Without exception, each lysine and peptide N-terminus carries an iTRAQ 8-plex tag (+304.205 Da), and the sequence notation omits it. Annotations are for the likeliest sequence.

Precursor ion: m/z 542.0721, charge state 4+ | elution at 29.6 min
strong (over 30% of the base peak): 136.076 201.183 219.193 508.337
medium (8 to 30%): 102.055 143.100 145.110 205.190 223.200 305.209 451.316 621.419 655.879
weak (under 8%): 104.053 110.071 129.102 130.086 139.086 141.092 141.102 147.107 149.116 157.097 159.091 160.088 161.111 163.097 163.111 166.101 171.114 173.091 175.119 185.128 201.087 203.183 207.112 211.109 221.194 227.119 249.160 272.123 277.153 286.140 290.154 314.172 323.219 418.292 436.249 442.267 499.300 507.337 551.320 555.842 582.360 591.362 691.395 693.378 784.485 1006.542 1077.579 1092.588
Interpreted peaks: 451.316 y1+; 508.337 y2+; 621.419 y3+; 784.485 y4+; 436.249 b1+; 499.300 b3++; 555.842 b4++; 591.362 b5++; 655.879 b6++; 691.395 b7++; 582.360 b5-H2O++; 171.114 LG internal; 173.091 AE-CO internal; 185.128 IA internal; 201.087 AE internal; 249.160 YL-CO internal; 272.123 AEA internal; 277.153 YL internal; 314.172 EIA internal; 102.055 immonium E; 104.053 immonium M; 136.076 immonium Y; 305.209 tag ion
Call: MKEIAEAYLGK [firm, 99%]
Calculated monoisotopic mass: 2164.2694 Da; Mass error: -4.7 ppm; Bonds covered: 9 of 10; Residues the ladder does not order: K2-E3

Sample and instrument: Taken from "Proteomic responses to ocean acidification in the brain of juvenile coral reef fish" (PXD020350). Organism(s): Acanthochromis polyacanthus. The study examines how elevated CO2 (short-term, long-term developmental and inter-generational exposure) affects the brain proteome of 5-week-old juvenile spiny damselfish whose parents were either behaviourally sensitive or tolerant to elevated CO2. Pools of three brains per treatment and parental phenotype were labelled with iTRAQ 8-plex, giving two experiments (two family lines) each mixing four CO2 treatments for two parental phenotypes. The sample: material: whole brain; time: juvenile, 5 weeks old; extract: protein, tryptic peptides, SCX fractionated; mixed channels: control and elevated CO2 (short-term, long-term, inter-generational) for sensitive and tolerant parental phenotypes. The enzyme used for digestion was trypsin. Run on Q Exactive HF.